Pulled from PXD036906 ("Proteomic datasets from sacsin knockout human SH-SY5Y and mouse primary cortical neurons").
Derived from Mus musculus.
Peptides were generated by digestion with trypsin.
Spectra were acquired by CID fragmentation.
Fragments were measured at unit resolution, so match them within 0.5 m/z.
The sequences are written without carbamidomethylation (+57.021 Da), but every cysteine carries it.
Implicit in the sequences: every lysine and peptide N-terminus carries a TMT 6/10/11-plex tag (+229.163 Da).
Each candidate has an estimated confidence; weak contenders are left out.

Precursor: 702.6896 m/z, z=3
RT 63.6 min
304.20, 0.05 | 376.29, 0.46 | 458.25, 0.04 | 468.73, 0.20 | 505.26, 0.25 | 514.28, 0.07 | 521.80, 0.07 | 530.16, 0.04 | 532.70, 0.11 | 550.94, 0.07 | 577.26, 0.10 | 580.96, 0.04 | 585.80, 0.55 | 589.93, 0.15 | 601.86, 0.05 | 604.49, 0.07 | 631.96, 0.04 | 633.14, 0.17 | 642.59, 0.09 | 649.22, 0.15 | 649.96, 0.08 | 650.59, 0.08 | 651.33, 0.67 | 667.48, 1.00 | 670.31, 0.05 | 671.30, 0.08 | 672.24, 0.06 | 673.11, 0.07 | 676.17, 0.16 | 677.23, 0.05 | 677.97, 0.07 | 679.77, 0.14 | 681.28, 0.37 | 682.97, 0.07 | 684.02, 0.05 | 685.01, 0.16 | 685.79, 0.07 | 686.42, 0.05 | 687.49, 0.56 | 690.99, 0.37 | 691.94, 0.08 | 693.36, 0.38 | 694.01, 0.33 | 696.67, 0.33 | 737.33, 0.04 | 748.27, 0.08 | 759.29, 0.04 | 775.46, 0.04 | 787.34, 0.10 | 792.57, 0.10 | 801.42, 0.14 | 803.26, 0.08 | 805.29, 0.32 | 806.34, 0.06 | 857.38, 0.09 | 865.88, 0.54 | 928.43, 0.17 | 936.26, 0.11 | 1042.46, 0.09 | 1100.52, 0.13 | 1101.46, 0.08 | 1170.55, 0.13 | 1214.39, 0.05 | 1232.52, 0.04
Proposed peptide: VENENLNQMGDQEK (confidence 0.99)
Calculated mass: 2105.0465 Da
Explained intensity: 47%
Observed mass: 2105.047 Da
Order taken from the database: V1-E2, N3-L6
What each peak is: 376.29 (y1) | 458.25 (b2) | 468.73 (y6^2+) | 505.26 (y2) | 521.80 (b7^2+) | 532.70 (y7^2+) | 577.26 (b8-H2O^2+ or b8-NH3^2+) | 585.80 (b8^2+) | 589.93 (y8^2+) | 651.33 (b9^2+) | 679.77 (b10^2+) | 696.67 (prec-H2O^3+) | 737.33 (b11^2+) | 748.27 (y4) | 787.34 (y5-H2O or a5) | 792.57 (b12-H2O^2+) | 801.42 (b12^2+) | 805.29 (y5) | 806.34 (y5 13C) | 857.38 (b13-H2O^2+ or b13-NH3^2+) | 865.88 (b13^2+) | 928.43 (b6) | 1042.46 (b7) | 1170.55 (b8)